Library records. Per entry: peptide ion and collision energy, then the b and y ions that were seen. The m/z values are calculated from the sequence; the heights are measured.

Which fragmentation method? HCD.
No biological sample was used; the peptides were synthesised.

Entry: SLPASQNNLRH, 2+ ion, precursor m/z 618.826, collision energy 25
1081.575 <2> [b10]
1036.528 <9> [y9]
939.476 <2> [y8]
868.438 <4> [y7]
781.406 <1> [y6]
653.348 <2> [y5]
518.768 <100> [y9++]
434.723 <2> [y7++]
312.178 <1> [y2]
201.123 <3> [b2]
156.077 <3> [y1]

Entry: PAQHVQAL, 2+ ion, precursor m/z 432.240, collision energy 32
766.421 <8> [y7]
732.379 <13> [b7]
661.342 <22> [b6]
567.325 <8> [y5]
533.283 <64> [b5]
434.215 <100> [b4]
366.693 <14> [b7++]
331.174 <95> [b6++]
297.156 <33> [b3]
267.145 <17> [b5++]
217.611 <14> [b4++]
203.139 <26> [y2]
169.097 <12> [b2]
132.102 <45> [y1]

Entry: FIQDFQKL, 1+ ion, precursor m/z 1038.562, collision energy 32
907.467 <6> [b7]
891.493 <6> [y7]
779.372 <24> [b6]
778.409 <17> [y6]
651.314 <42> [b5]
650.351 <36> [y5]
535.324 <29> [y4]
504.245 <100> [b4]
389.218 <42> [b3]
388.255 <14> [y3]
261.160 <44> [b2]
260.197 <47> [y2]

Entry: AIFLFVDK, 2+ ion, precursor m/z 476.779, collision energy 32
881.513 <2> [y7]
768.429 <100> [y6]
621.361 <43> [y5]
508.277 <82> [y4]
445.281 <2> [b4]
384.718 <3> [y6++]
361.208 <45> [y3]
332.197 <16> [b3]
262.140 <64> [y2]
185.128 <46> [b2]
147.113 <15> [y1]

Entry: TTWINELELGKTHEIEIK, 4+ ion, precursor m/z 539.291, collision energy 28
1054.589 <4> [y9]
883.488 <36> [y15++]
869.473 <9> [y7]
826.946 <100> [y14++]
769.925 <19> [y13++]
768.425 <5> [y6]
745.352 <4> [b6]
705.404 <35> [y12++]
685.037 <7> [y17+++]
648.862 <54> [y11++]
631.366 <13> [y5]
589.328 <26> [y15+++]
584.340 <54> [y10++]
551.633 <12> [y14+++]
527.798 <30> [y9++]
502.266 <13> [b4]
499.287 <3> [y8++]
389.239 <5> [y3]
389.182 <11> [b3]
260.197 <29> [y2]
203.103 <38> [b2]
147.113 <23> [y1]

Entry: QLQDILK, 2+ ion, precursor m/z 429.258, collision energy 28
729.451 <19> [y6]
711.404 <2> [b6]
616.366 <93> [y5]
488.308 <95> [y4]
485.235 <2> [b4]
373.281 <42> [y3]
370.208 <2> [b3]
365.229 <5> [y6++]
308.687 <12> [y5++]
260.197 <81> [y2]
242.150 <17> [b2]
147.113 <100> [y1]

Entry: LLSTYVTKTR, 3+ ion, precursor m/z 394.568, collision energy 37
955.521 <10> [y8]
868.489 <11> [y7]
767.441 <48> [y6]
604.378 <82> [y5]
505.309 <100> [y4]
478.264 <3> [y8++]
434.748 <3> [y7++]
404.262 <20> [y3]
384.224 <11> [y6++]
302.692 <6> [y5++]
276.167 <14> [y2]
253.158 <4> [y4++]
227.175 <6> [b2]
175.119 <32> [y1]